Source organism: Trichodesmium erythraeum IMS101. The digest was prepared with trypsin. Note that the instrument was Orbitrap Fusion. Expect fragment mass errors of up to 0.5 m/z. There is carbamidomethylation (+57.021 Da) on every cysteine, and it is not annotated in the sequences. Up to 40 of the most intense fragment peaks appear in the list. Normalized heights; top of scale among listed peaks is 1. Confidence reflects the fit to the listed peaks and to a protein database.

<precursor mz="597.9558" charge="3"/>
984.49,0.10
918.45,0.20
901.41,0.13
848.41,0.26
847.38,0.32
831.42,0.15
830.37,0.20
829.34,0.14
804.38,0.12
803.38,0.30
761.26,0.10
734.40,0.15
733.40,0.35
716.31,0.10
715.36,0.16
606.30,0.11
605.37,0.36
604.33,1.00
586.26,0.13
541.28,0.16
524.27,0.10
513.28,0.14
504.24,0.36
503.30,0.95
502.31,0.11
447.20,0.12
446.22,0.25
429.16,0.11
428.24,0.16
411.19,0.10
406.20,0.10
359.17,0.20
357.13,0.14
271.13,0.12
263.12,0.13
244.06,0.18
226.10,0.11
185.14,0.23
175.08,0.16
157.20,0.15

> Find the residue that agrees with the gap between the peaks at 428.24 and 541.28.
Difference 113.04, in line with leucine or isoleucine (L/I) (residue mass 113.08).

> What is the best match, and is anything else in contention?
LANELM[+15.9949]DAANETGSAIR
Certainty: 0.99

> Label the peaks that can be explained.
y1 = 175.08, b2 = 185.14, a3 or y2-17 = 271.13, y3 = 359.17, b4-17 = 411.19, b4 = 428.24, y4 = 446.22, y5 = 503.30, y5 13C = 504.24, a5 = 513.28, b5-17 = 524.27, b5 = 541.28, y6 = 604.33, y6 13C = 605.37, y7-18 = 715.36, y7 = 733.40, y7 13C = 734.40, b7 = 803.38, y8-17 = 830.37, y8 = 847.38, y9-17 = 901.41, y9 = 918.45

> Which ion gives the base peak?
Assignment for m/z 604.33: y6, i.e. the last 6 residues (TGSAIR), charge 1+.